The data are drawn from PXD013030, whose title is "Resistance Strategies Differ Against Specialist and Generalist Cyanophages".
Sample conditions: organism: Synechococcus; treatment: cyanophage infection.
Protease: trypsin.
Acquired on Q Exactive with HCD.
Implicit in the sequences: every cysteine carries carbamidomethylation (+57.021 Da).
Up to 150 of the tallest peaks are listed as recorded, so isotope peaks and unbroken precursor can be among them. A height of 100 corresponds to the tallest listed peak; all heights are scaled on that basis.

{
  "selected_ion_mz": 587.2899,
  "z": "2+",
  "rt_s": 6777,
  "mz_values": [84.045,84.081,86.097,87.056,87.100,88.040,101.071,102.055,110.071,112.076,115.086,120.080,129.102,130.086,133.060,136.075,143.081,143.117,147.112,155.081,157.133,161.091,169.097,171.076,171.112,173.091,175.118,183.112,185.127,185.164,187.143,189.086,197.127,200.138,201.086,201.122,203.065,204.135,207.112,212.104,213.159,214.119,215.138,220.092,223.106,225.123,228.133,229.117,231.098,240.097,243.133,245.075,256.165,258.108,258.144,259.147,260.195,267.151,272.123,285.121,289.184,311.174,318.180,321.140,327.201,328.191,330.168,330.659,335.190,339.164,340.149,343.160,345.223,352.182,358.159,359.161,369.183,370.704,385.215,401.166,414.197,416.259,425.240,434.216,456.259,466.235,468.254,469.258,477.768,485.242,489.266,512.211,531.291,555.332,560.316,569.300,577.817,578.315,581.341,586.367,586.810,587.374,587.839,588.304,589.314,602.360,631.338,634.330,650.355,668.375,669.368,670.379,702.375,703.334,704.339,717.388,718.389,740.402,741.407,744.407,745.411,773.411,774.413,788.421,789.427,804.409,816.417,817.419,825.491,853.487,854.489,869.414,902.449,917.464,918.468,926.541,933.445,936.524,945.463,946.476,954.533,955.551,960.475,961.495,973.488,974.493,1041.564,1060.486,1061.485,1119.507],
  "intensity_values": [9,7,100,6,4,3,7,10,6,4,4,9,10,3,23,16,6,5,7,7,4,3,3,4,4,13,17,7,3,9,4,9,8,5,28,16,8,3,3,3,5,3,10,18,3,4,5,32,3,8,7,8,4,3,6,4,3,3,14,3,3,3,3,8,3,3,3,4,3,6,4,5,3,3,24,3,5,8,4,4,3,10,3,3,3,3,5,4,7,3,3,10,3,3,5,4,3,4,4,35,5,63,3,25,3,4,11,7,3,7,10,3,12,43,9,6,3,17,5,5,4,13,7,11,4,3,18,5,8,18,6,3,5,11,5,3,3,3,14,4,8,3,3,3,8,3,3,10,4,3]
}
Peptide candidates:
1) LDEIDGDLQR [99%]
Error: -1.8 ppm | Explained intensity: 30% | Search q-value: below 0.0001 | Observed mass: 1172.565 Da | Order taken from the database: D5-G6, L8-Q9
Fragment assignments: 86.097 [Imm-L/I] | 703.334 [y(6)] | 229.117 [b(2)] | 358.159 [b(3)] | 816.417 [y(7)] | 175.118 [y(1)] | 201.122 [a(2)] | 945.463 [y(8)] | 102.055 [Imm-E] | 1060.486 [y(9)] | 416.259 [y(3)] | 704.339 [y(6) isotope] | 84.045 [Imm-E-H2O] | 101.071 [Imm-Q] | 817.419 [y(7) isotope] | 87.100 [Imm-L/I isotope] | 1061.485 [y(9) isotope] | 340.149 [b(3)-H2O] | 401.166 [int(IDGD)] | 531.291 [y(4)] | 414.197 [int(GDLQ)] | 359.161 [b(3) isotope] | 330.168 [a(3)] | 88.040 [Imm-D]
Further peaks fit a co-eluting peptide: AAIEADTGVGLR, 2+, precursor 586.82. Ions: 143.081 [b(2)] | 256.165 [b(3)] | 345.223 [y(3)] | 602.360 [y(6)] | 717.388 [y(7)] | 788.421 [y(8)] | 917.464 [y(9)]